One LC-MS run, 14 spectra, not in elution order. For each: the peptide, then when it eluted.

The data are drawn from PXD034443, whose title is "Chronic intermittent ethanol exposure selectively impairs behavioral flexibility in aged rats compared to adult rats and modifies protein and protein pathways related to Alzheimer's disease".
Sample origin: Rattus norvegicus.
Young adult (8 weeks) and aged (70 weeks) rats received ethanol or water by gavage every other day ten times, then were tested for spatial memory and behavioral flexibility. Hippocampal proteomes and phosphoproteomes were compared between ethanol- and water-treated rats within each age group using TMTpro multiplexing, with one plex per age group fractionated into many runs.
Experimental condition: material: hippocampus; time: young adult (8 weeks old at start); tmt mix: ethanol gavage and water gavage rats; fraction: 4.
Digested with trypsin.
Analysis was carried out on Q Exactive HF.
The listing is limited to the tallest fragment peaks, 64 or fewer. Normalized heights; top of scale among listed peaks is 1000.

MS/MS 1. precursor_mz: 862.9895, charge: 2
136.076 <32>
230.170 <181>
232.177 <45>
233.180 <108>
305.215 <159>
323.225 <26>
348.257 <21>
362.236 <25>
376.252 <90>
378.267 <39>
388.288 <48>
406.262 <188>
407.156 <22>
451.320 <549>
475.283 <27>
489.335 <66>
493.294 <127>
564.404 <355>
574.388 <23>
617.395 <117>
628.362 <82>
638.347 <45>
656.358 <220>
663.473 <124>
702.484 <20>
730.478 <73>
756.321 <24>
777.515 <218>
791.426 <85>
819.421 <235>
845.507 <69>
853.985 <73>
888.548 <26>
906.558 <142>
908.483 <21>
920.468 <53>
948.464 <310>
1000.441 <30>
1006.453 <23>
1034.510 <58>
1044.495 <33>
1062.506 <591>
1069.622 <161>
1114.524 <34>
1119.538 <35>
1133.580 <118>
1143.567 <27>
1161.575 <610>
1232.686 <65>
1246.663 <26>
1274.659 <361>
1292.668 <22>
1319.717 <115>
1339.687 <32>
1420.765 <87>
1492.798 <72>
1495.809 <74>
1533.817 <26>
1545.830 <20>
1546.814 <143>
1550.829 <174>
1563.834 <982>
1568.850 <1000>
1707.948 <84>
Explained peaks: 136.076 Imm-Y; 305.215 whole tag; 378.267 a1; 406.262 b1; 407.156 internal YEN; 451.320 y1; 475.283 b2-H2O; 493.294 b2; 564.404 y2; 628.362 a3; 638.347 b3-H2O; 656.358 b3; 663.473 y3; 777.515 y4; 791.426 a4; 819.421 b4; 853.985 prec-H2O^2+; 888.548 y5-H2O; 906.558 y5; 920.468 a5; 948.464 b5; 1034.510 a6; 1044.495 b6-H2O; 1062.506 b6; 1069.622 y6; 1133.580 a7; 1143.567 b7-H2O; 1161.575 b7; 1232.686 y7; 1246.663 a8; 1274.659 b8; 1319.717 y8
Matches:
#1 [TMTpro]-TSYYENVIK[TMTpro] (99%)
tR = 71.0 min

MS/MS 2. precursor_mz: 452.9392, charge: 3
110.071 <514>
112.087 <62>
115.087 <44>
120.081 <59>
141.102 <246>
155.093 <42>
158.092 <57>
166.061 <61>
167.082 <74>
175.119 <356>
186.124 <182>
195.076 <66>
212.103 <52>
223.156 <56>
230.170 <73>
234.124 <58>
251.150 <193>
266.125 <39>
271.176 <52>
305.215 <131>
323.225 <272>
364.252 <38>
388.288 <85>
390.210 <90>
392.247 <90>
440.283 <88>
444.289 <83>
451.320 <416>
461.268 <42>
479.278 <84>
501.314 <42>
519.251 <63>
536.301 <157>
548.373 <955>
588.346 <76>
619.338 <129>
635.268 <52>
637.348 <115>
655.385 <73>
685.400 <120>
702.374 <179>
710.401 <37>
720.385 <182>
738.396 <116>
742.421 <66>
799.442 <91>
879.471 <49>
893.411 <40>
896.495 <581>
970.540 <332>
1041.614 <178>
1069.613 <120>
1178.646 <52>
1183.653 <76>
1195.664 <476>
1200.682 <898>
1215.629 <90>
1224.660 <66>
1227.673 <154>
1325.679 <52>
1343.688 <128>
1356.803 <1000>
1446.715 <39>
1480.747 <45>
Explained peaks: 112.087 Imm-R-NH3; 158.092 y1-NH3; 175.119 y1; 271.176 y2-NH3; 305.215 whole tag; 501.314 y4; 588.346 y5; 655.385 b4-NH3; 685.400 y6; 742.421 y7; 799.442 y8; 879.471 y9-NH3; 896.495 y9; 970.540 b7; 1041.614 a8; 1069.613 b8; 1356.803 prec
Matches:
#1 [TMTpro]-RPGGPSNVLR (99%)
tR = 31.8 min

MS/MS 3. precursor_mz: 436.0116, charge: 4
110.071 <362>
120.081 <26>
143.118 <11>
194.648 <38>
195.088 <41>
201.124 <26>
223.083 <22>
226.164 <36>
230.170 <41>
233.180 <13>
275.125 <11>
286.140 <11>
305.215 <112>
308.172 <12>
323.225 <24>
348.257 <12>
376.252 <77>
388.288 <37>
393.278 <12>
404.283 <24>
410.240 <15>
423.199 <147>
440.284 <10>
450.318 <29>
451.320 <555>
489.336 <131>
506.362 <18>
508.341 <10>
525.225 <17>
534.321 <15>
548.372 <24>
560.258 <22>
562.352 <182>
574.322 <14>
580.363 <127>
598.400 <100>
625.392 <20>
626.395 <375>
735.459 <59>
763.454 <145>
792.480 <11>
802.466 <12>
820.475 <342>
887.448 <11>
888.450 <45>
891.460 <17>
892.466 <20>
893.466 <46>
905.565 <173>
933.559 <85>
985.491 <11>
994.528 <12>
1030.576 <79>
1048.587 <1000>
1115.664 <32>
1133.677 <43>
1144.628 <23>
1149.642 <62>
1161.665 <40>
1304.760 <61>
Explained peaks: 110.071 Imm-H; 195.088 internal HG; 226.164 y1^2+; 275.125 internal HH; 286.140 internal GID; 305.215 whole tag; 308.172 internal HGI; 348.257 a1; 376.252 b1; 423.199 internal HGID; 451.320 y1; 489.336 b2; 562.352 y2-H2O; 580.363 y2; 598.400 a3; 626.395 b3; 735.459 a4; 763.454 b4; 792.480 a5; 802.466 b5-H2O; 820.475 b5; 905.565 a6; 933.559 b6; 1030.576 b7-H2O; 1048.587 b7; 1133.677 a8; 1161.665 b8
Matches:
#1 [TMTpro]-ALHHGIDLEK[TMTpro] (99%)
tR = 47.0 min

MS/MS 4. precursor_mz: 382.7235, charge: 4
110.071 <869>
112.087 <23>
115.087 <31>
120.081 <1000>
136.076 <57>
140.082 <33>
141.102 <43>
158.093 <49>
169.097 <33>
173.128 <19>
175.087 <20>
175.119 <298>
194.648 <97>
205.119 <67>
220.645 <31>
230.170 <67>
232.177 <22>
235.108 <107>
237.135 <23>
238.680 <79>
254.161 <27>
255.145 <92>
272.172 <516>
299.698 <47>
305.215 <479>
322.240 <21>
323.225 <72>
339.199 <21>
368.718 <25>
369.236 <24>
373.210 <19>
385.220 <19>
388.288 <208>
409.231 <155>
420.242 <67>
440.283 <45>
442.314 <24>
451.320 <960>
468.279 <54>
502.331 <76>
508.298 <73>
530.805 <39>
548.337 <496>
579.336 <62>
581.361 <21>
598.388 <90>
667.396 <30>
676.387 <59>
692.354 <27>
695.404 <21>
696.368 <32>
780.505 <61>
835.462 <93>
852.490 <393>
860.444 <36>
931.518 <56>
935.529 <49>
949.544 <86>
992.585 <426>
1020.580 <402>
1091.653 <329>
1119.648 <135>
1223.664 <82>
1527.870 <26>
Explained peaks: 110.071 Imm-H; 112.087 Imm-R-NH3; 136.076 Imm-Y; 141.102 internal PA-CO; 158.093 y1-NH3; 169.097 internal PA; 175.119 y1; 205.119 y3^2+; 237.135 internal VH; 254.161 y2-H2O; 255.145 y2-NH3; 272.172 y2; 305.215 whole tag; 369.236 b3^2+; 385.220 internal LRD; 409.231 y3; 440.283 a1; 468.279 b1; 508.298 y4; 530.805 y9^2+; 579.336 y5; 581.361 b2; 676.387 y6; 835.462 b4-NH3; 852.490 b4; 949.544 b5; 992.585 a6; 1020.580 b6; 1091.653 a7; 1119.648 b7; 1527.870 prec
Matches:
#1 [TMTpro]-YLRDPAVHPR (99%)
tR = 34.0 min

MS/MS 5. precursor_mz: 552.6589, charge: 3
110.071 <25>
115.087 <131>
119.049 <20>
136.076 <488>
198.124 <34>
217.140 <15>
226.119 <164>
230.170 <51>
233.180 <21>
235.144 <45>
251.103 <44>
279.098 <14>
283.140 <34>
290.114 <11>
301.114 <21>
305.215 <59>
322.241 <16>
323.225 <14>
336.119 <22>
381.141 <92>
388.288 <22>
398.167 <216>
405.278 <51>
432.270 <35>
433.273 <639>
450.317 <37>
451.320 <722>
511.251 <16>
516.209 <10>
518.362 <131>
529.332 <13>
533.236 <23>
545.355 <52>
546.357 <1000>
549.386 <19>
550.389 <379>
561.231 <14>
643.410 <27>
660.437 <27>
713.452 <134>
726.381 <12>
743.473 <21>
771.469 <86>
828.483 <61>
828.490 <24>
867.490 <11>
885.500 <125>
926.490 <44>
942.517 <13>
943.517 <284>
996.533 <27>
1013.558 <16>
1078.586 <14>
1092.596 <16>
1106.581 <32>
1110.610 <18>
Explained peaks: 136.076 Imm-Y; 198.124 internal PQ-CO; 226.119 internal PQ; 251.103 internal DY-CO; 279.098 internal DY; 283.140 internal PQG; 301.114 internal QGD; 305.215 whole tag; 336.119 internal GDY; 398.167 internal PQGD; 405.278 a1; 433.273 b1; 451.320 y1; 518.362 a2; 529.332 b2-NH3; 546.357 b2; 550.389 y2; 561.231 internal PQGDY; 643.410 b3; 713.452 y3; 743.473 a4; 771.469 b4; 828.483 y4; 828.490 b5; 867.490 y5-H2O; 885.500 y5; 926.490 b6-NH3; 943.517 b6; 996.533 y6-NH3; 1013.558 y6; 1078.586 a7; 1092.596 y7-H2O; 1106.581 b7; 1110.610 y7
Matches:
#1 [TMTpro]-QLPQGDYVK[TMTpro] (99%)
tR = 62.7 min

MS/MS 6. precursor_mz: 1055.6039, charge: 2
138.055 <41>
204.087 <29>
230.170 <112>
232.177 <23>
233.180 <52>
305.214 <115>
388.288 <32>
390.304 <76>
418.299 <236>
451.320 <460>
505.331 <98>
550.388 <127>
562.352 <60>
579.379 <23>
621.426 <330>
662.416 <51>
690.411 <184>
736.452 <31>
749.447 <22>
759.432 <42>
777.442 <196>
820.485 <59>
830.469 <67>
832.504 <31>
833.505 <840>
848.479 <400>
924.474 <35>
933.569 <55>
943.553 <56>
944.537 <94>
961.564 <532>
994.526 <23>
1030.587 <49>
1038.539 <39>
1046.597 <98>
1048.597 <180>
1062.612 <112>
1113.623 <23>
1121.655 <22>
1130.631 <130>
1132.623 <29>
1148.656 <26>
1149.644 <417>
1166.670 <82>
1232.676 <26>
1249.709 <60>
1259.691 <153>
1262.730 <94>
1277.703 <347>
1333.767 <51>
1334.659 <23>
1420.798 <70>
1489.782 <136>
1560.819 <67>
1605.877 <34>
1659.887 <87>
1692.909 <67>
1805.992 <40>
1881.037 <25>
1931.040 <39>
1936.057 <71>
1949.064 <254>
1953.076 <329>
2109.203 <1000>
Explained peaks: 305.214 whole tag; 390.304 a1; 418.299 b1; 451.320 y1; 505.331 b2; 550.388 y2; 562.352 b3; 621.426 y3; 662.416 a4; 690.411 b4; 736.452 y4; 749.447 a5; 759.432 b5-H2O; 777.442 b5; 820.485 a6; 830.469 b6-H2O; 833.505 y5; 848.479 b6; 933.569 a7; 943.553 b7-H2O; 944.537 b7-NH3; 961.564 b7; 1030.587 b8-H2O; 1046.597 prec-H2O^2+; 1048.597 b8; 1062.612 y7; 1121.655 a9; 1132.623 b9-NH3; 1149.644 b9; 1249.709 a10; 1259.691 b10-H2O; 1262.730 y9; 1277.703 b10; 1333.767 y10; 1420.798 y11; 1489.782 b12; 1560.819 b13; 1605.877 y13; 1659.887 b14; 1692.909 y14
Matches:
#1 [TMTpro]-LSGQSAISTQPDAVK[TMTpro] (99%)
tR = 67.2 min

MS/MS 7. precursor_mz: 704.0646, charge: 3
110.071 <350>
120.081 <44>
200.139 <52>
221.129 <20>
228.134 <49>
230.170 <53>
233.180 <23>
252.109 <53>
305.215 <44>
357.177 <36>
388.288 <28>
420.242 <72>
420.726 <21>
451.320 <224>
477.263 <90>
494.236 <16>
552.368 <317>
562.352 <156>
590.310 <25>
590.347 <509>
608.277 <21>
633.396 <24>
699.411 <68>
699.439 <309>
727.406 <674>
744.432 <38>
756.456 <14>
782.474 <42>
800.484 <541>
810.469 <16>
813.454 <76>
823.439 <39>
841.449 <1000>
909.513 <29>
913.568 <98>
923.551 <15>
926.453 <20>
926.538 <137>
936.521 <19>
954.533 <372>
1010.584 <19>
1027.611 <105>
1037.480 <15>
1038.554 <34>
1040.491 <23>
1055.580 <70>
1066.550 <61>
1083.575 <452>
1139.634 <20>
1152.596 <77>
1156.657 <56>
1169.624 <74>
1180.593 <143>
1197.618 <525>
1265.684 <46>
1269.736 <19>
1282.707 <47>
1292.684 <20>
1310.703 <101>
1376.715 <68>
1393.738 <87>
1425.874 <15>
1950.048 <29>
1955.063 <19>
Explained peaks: 110.071 Imm-H; 120.081 Imm-F; 200.139 internal NL-CO; 228.134 internal NL; 252.109 internal HN; 305.215 whole tag; 357.177 internal NLE; 420.242 b1; 451.320 y1; 477.263 b2; 494.236 internal HNLE; 552.368 y2; 562.352 a3; 590.310 b8-H2O^2+; 590.347 b3; 699.411 a4; 699.439 y3; 727.406 b4; 782.474 y4-H2O; 800.484 y4; 813.454 a5; 823.439 b5-H2O; 841.449 b5; 913.568 y5; 926.538 a6; 936.521 b6-H2O; 954.533 b6; 1010.584 y6-NH3; 1027.611 y6; 1055.580 a7; 1066.550 b7-NH3; 1083.575 b7; 1139.634 y7-NH3; 1156.657 y7; 1169.624 a8; 1180.593 b8-NH3; 1197.618 b8; 1269.736 y8; 1282.707 a9; 1292.684 b9-H2O; 1310.703 b9; 1393.738 b10-H2O
Matches:
#1 [TMTpro]-DGIHNLENITFTK[TMTpro] (99%)
tR = 78.2 min

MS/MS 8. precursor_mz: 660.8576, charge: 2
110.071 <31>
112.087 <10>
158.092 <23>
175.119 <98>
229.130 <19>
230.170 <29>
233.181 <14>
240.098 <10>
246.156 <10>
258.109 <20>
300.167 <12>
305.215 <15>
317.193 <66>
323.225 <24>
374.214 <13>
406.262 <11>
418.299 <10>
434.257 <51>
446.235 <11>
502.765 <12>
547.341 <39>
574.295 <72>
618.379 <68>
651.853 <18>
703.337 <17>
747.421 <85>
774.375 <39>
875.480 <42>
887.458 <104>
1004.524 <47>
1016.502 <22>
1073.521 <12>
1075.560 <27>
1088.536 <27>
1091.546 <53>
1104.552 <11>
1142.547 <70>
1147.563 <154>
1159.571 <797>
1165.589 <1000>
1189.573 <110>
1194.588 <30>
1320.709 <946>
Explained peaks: 112.087 Imm-R-NH3; 158.092 y1-NH3; 175.119 y1; 229.130 y2-NH3; 246.156 y2; 300.167 y3-NH3; 305.215 whole tag; 317.193 y3; 406.262 a1; 434.257 b1; 446.235 y4; 547.341 b2; 574.295 y5; 618.379 b3; 651.853 prec-H2O^2+; 703.337 y6; 747.421 b4; 774.375 y7; 875.480 b5; 887.458 y8; 1004.524 b6; 1075.560 b7; 1320.709 prec
Matches:
#1 [TMTpro]-ELAEQEAAR (99%)
tR = 36.3 min

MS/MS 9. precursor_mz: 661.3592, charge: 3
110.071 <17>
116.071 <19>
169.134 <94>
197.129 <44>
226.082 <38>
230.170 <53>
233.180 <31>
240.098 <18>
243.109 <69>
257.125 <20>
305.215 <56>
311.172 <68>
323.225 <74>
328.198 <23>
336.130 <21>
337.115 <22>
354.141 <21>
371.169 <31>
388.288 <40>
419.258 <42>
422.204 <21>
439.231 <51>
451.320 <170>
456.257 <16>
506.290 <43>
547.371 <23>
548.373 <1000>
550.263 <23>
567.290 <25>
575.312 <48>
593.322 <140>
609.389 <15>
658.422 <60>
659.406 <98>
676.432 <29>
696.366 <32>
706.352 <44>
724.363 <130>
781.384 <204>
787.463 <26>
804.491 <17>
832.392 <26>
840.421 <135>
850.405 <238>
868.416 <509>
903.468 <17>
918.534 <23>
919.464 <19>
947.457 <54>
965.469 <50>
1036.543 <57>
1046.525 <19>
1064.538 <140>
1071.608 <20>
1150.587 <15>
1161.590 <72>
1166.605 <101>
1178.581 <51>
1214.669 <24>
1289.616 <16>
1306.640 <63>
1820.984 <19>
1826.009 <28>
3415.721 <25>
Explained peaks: 169.134 internal PV-CO; 197.129 internal PV; 243.109 internal NQ; 257.125 internal QQ; 305.215 whole tag; 311.172 internal PVN; 371.169 internal NQQ; 419.258 b1; 439.231 internal PVNQ; 451.320 y1; 506.290 b2; 548.373 y2; 567.290 internal PVNQQ; 575.312 b3-H2O; 593.322 b3; 658.422 y3-H2O; 659.406 y3-NH3; 676.432 y3; 696.366 a4; 706.352 b4-H2O; 724.363 b4; 781.384 b5; 787.463 y4-NH3; 804.491 y4; 840.421 a6; 850.405 b6-H2O; 868.416 b6; 918.534 y5; 947.457 b7-H2O; 965.469 b7; 1036.543 a8; 1046.525 b8-H2O; 1064.538 b8; 1150.587 a9; 1178.581 b9; 1289.616 b10-NH3; 1306.640 b10
Matches:
#1 [TMTpro]-NSSMGSPVNQQPK[TMTpro] (99%)
tR = 45.5 min

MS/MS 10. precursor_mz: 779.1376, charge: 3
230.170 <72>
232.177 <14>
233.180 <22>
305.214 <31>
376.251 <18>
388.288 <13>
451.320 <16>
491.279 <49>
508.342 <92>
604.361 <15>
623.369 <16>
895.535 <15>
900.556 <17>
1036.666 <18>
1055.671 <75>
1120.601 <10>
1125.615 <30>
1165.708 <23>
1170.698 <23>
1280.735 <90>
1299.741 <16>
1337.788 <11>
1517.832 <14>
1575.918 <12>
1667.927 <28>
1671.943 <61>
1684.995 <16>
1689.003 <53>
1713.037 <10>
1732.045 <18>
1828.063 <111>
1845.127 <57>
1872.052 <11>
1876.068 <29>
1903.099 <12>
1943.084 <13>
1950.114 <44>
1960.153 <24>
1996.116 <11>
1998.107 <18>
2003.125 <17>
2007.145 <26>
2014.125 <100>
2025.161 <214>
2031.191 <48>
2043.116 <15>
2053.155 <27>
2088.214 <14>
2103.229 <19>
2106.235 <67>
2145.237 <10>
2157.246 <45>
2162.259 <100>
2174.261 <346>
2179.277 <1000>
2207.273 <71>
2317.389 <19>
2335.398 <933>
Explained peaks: 305.214 whole tag; 376.251 b1; 451.320 y1; 491.279 b2; 508.342 y2; 604.361 b3; 623.369 y3; 1036.666 b4; 1055.671 y4; 1165.708 b5; 1170.698 y5; 1280.735 b6; 1299.741 y6; 1713.037 b7; 1732.045 y7; 1828.063 b8; 1845.127 y8; 1960.153 y9; 2335.398 prec
Matches:
#1 [TMTpro]-ADIK[TMTpro]EDK[TMTpro]DGK[TMTpro] (99%)
tR = 45.2 min

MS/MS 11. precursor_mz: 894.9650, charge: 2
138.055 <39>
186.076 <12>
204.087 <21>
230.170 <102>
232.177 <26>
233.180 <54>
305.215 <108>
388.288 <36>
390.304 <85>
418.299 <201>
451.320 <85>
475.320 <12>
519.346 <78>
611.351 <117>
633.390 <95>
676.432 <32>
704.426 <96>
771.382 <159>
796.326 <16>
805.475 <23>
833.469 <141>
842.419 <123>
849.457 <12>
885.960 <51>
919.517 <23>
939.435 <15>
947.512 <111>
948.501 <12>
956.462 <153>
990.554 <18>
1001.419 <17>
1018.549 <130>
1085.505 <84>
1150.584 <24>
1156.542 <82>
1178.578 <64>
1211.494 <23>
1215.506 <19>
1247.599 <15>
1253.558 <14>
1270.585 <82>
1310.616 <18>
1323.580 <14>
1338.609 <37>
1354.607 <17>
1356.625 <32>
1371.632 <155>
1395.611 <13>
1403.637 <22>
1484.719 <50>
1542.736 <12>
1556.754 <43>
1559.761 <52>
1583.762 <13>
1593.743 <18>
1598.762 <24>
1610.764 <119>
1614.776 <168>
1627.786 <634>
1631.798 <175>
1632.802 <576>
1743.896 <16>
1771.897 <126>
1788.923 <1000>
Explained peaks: 305.215 whole tag; 390.304 a1; 418.299 b1; 451.320 y1; 519.346 b2; 611.351 y2; 633.390 b3; 676.432 a4; 704.426 b4; 771.382 y3; 805.475 a5; 833.469 b5; 842.419 y4; 885.960 prec-H2O^2+; 919.517 a6; 939.435 y5-NH3; 947.512 b6; 956.462 y5; 990.554 a7; 1018.549 b7; 1085.505 y6; 1150.584 a8; 1156.542 y7; 1178.578 b8; 1253.558 y8-NH3; 1270.585 y8; 1310.616 a9; 1338.609 b9; 1354.607 y9-NH3; 1371.632 y9; 1788.923 prec
Matches:
#1 [TMTpro]-LTNAENAC[Carbamidomethyl]C[Carbamidomethyl]K[TMTpro] (99%)
tR = 48.6 min

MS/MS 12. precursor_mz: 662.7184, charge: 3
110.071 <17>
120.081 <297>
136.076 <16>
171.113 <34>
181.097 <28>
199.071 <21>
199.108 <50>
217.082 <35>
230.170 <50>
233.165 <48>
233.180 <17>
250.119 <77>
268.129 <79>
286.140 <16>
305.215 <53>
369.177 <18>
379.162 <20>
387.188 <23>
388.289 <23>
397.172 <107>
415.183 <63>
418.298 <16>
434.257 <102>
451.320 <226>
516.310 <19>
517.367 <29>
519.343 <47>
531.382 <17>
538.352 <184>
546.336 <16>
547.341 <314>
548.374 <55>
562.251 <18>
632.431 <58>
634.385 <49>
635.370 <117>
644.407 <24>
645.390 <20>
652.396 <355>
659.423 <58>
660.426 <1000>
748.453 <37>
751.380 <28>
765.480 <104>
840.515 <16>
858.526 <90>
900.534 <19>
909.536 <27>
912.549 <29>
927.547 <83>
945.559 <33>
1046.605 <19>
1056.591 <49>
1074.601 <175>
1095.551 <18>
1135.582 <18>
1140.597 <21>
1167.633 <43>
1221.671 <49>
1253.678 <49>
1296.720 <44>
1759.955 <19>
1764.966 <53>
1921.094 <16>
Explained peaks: 120.081 Imm-F; 171.113 internal PT-CO; 181.097 internal PT-H2O; 199.071 internal SE-H2O; 199.108 internal PT; 217.082 internal SE; 268.129 internal PTS-H2O; 286.140 internal PTS; 305.215 whole tag; 415.183 internal PTSE; 434.257 b1; 451.320 y1; 519.343 a2; 538.352 y2; 547.341 b2; 562.251 internal PTSEF; 632.431 a3; 634.385 y3-H2O; 635.370 y3-NH3; 652.396 y3; 660.426 b3; 748.453 y4-NH3; 765.480 y4; 840.515 b5-H2O; 858.526 b5; 912.549 y5; 927.547 b6-H2O; 945.559 b6; 1046.605 a7; 1056.591 b7-H2O; 1074.601 b7; 1221.671 b8
Matches:
#1 [TMTpro]-EIIPTSEFINSK[TMTpro] (99%)
tR = 89.9 min

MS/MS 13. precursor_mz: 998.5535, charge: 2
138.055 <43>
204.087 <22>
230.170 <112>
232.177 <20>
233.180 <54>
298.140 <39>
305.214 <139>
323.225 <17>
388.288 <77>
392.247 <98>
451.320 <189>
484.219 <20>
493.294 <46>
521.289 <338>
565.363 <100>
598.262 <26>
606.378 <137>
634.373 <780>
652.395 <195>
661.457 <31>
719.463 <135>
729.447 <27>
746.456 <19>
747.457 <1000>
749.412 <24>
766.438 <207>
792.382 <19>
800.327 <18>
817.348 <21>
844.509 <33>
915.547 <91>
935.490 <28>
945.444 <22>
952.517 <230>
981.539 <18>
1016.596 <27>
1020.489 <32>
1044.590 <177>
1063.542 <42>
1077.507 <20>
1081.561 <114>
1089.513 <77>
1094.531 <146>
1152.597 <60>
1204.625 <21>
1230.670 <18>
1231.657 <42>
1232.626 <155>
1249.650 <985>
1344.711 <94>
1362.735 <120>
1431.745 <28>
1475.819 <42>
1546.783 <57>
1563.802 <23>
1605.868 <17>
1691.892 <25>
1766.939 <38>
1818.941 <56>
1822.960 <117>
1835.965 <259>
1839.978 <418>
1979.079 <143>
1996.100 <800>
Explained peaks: 298.140 internal PAE; 305.214 whole tag; 392.247 b1; 451.320 y1; 484.219 internal PAEW; 493.294 a2; 521.289 b2; 565.363 y2; 598.262 internal PAEWN; 606.378 a3; 634.373 b3; 652.395 y3; 719.463 a4; 729.447 b4-H2O; 747.457 b4; 749.412 y4-NH3; 766.438 y4; 844.509 b5; 915.547 b6; 935.490 y5-NH3; 952.517 y5; 1016.596 a7; 1044.590 b7; 1063.542 y6-H2O; 1081.561 y6; 1152.597 y7; 1230.670 b8; 1232.626 y8-NH3; 1249.650 y8; 1344.711 b9; 1362.735 y9; 1431.745 b10; 1475.819 y10; 1996.100 prec
Matches:
#1 [TMTpro]-SELLPAEWNSNK[TMTpro] (99%)
tR = 83.3 min

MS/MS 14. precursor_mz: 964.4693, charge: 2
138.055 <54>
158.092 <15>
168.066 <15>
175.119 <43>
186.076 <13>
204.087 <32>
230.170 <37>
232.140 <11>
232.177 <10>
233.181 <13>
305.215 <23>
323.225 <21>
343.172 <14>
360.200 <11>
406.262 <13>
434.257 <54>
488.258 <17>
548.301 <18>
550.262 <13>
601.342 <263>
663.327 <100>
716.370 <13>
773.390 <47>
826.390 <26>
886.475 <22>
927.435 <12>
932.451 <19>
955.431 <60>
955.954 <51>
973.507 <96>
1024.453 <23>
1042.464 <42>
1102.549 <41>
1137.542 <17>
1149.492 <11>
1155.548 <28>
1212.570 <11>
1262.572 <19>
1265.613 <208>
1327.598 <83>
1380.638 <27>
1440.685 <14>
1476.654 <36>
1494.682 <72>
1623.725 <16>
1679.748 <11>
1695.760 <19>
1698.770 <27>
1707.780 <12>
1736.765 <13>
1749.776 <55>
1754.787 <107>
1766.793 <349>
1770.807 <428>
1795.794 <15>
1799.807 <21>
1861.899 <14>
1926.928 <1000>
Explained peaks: 158.092 y1-NH3; 175.119 y1; 232.140 y2; 305.215 whole tag; 343.172 y3-NH3; 360.200 y3; 406.262 a1; 434.257 b1; 488.258 y4; 548.301 b2; 601.342 y5; 663.327 b3; 716.370 y6; 773.390 y7; 826.390 b4; 886.475 y8; 927.435 a5; 955.431 b5; 955.954 prec-NH3^2+; 973.507 y9; 1024.453 b6-H2O; 1042.464 b6; 1102.549 y10; 1137.542 b7-H2O; 1155.548 b7; 1212.570 b8; 1265.613 y11; 1327.598 b9; 1380.638 y12; 1440.685 b10; 1494.682 y13
Matches:
#1 [TMTpro]-ENDYESIGDLQQGR (99%)
tR = 62.2 min